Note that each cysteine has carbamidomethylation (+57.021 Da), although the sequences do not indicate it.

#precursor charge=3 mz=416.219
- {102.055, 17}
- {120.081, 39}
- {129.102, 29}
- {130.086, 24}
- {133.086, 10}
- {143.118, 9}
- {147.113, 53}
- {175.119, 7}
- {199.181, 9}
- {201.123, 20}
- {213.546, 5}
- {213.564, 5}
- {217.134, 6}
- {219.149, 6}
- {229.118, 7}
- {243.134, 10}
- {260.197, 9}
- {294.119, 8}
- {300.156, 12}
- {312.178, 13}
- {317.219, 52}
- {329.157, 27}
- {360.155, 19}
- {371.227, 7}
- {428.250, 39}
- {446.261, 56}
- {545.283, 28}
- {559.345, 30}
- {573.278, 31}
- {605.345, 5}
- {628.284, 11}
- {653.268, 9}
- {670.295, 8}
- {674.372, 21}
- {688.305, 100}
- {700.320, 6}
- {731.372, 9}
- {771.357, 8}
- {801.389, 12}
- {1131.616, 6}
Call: DGRPFDLEGLK (confidence 0.99)
Mods: none
Cleavages seen: 8 of 10
Order taken from the database: G2-R3, P4-F5
Peak annotations:
102.06,immonium E
120.08,immonium F
129.10,y1-H2O
130.09,y1-NH3
147.11,y1
201.12,DL-CO internal
229.12,DL internal
243.13,LE internal
260.20,y2
300.16,LEG internal
317.22,y3
329.16,b3
360.16,PFD internal
428.25,y4-H2O
446.26,y4
545.28,a5
559.35,y5
573.28,b5
670.30,b6-H2O
674.37,y6
688.31,b6
801.39,b7
1131.62,y10

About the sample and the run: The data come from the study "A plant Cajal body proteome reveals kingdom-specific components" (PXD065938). The sample was sourced from Nicotiana benthamiana. Experimental condition: material: leaf; extract: streptavidin-enriched biotinylated proteins; treatment: biotin labelling; method: Q Exactive HF, top7; pooled peak list. The digesting enzyme was trypsin. Charge deconvolution was applied to those fragments whose charge was readable.